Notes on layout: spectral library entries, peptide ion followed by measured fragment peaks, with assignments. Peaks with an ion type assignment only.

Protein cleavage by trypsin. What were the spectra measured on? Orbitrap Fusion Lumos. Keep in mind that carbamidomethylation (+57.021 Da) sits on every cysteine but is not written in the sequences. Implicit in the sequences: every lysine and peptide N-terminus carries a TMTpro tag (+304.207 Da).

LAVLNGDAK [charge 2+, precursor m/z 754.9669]
{305.214, 33} tag ion
{390.304, 29} a1
{418.299, 87} b1
{451.321, 41} y1
{461.342, 5} a2
{489.336, 99} b2
{522.358, 89} y2
{560.407, 15} a3
{588.404, 100} b3
{637.385, 13} y3
{673.496, 7} a4
{694.405, 41} y4
{701.488, 49} b4
{745.961, 15} precursor-H2O++
{746.455, 20} precursor-NH3++
{791.426, 10} y5-NH3
{808.449, 58} y5
{815.530, 24} b5
{872.549, 8} b6
{903.519, 3} y6-H2O
{904.508, 6} y6-NH3
{921.533, 63} y6
{970.556, 5} b7-NH3
{987.579, 55} b7
{1020.601, 26} y7
{1058.617, 16} b8
{1074.612, 3} y8-NH3
{1091.638, 43} y8
Conf.: confident, 99%

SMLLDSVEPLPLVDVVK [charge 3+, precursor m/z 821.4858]
{183.149, 36} PL-CO internal
{187.107, 3} SV internal
{211.144, 43} PL internal
{229.118, 7} LD internal
{298.139, 7} LDS-H2O internal
{305.214, 6} tag ion
{308.196, 6} PLP internal
{310.212, 16} PLV internal
{316.150, 3} LDS internal
{328.186, 3} LVD internal
{392.247, 7} b1
{421.280, 7} PLPL internal
{425.238, 54} PLVD internal
{451.320, 91} y1
{523.286, 21} b2
{524.307, 15} PLVDV internal
{537.347, 20} y7++
{550.388, 100} y2
{608.377, 5} a3
{623.373, 4} PLVDVV internal
{635.374, 8} PLPLVD internal
{636.370, 68} b3
{649.456, 32} y3
{721.458, 3} a4
{749.454, 35} b4
{764.483, 63} y4
{863.552, 33} y5
{864.475, 45} b5
{923.520, 3} a6
{933.502, 40} b6-H2O
{951.513, 46} b6
{976.631, 5} y6
{1022.586, 6} a7
{1032.572, 19} b7-H2O
{1050.580, 26} b7
{1073.687, 46} y7
{1151.630, 5} a8
{1161.611, 4} b8-H2O
{1179.624, 78} b8
{1186.773, 3} y8
{1276.680, 7} b9
{1283.823, 11} y9
{1361.772, 3} a10
{1371.746, 3} b10-H2O
{1389.757, 17} b10
Conf.: confident, 99%

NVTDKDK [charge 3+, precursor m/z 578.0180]
{305.214, 45} tag ion
{419.257, 64} b1
{451.321, 90} y1
{490.332, 28} a2
{499.827, 47} y3++
{518.325, 40} b2
{548.334, 12} y2-H2O
{557.340, 9} y4++
{566.346, 40} y2
{607.864, 35} y5++
{619.372, 13} b3
{641.368, 24} b6++
{641.870, 33} b6++ iso1
{657.397, 18} y6++
{734.399, 100} b4
Conf.: confident, 99%

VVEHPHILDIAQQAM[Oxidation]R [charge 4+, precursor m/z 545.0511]
{110.071, 17} imm(H)
{175.118, 10} y1
{305.215, 4} tag ion
{322.154, 4} y2
{329.192, 13} y3-CH4SO
{348.203, 3} PHI internal
{385.229, 11} b4++
{393.191, 12} y3
{404.283, 8} b1
{448.925, 7} b9+++
{449.258, 12} b9+++ iso1
{457.251, 22} y4-CH4SO
{502.285, 38} b6++
{521.249, 18} y4
{558.827, 23} b7++
{585.310, 16} y5-CH4SO
{615.371, 8} b8++
{615.872, 10} b8++ iso1
{632.392, 15} b3
{649.305, 9} y5
{656.346, 6} y11++
{672.883, 61} b9++
{673.384, 100} b9++ iso1
{729.423, 4} b10++
{741.459, 6} a4
{769.451, 24} b4
Conf.: confident, 99%

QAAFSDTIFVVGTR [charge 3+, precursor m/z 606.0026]
{120.081, 44} imm(F)
{175.119, 10} y1
{219.149, 4} FV-CO internal
{247.144, 6} FV internal
{286.103, 10} SDT-H2O internal
{304.113, 5} SDT internal
{305.215, 4} tag ion
{316.161, 7} y3-NH3
{330.165, 4} DTI internal
{333.188, 14} y3
{350.135, 2} FSD internal
{415.230, 6} y4-NH3
{432.255, 27} y4
{433.273, 24} b1
{504.309, 47} b2
{531.324, 33} y5
{547.350, 7} a3
{575.346, 92} b3
{660.383, 3} y6-H2O
{678.392, 100} y6
{694.419, 6} a4
{722.415, 37} b4
{791.478, 18} y7
{809.446, 9} b5
{892.523, 15} y8
{924.473, 17} b6
{989.533, 3} y9-H2O
{997.529, 1} a7
{1007.515, 23} b7-H2O
{1025.520, 15} b7
{1076.571, 4} y10-H2O
{1094.580, 12} y10
{1138.605, 3} b8
{1241.651, 3} y11
Conf.: confident, 99%

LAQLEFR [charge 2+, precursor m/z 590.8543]
{175.119, 41} y1
{305.160, 21} y2-NH3
{305.213, 11} tag ion
{313.187, 5} AQL internal
{322.187, 100} y2
{371.193, 4} QLE internal
{390.303, 9} a1
{418.299, 27} b1
{434.203, 5} y3-NH3
{442.228, 4} AQLE internal
{451.230, 5} y3
{461.342, 3} a2
{489.336, 27} b2
{547.287, 4} y4-NH3
{564.312, 7} y4
{581.850, 5} precursor-H2O++
{617.394, 58} b3
{675.346, 4} y5-NH3
{692.373, 6} y5
{702.482, 6} a4
{730.479, 26} b4
{746.385, 2} y6-NH3
{763.407, 23} y6
{831.527, 8} a5
{859.520, 43} b5
Conf.: confident, 99%